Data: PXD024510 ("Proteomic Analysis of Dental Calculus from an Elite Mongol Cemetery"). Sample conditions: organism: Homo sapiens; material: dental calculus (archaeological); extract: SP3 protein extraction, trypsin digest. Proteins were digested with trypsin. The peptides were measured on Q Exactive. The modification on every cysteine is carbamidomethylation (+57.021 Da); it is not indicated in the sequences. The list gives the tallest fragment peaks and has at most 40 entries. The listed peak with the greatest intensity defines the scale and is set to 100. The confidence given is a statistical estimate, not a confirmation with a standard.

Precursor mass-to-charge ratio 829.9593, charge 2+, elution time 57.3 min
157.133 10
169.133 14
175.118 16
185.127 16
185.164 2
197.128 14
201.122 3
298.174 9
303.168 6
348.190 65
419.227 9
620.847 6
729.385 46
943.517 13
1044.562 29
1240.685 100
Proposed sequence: ALYAPVTLTPSAQ(+0.98)GIR
How sure: 80%
Could also be: something else 20%
Measured neutral mass: 1657.904 Da
Marked peaks: 1240.685 is y12 | 348.190 is b3 | 729.385 is y7 | 1044.562 is y10 | 175.118 is y1 | 185.127 is b2 | 169.133 is int PV-CO | 197.128 is int PV | 943.517 is y9 | 157.133 is a2 | 298.174 is int PVT | 419.227 is b4 | 620.847 is y12^2 | 201.122 is int VT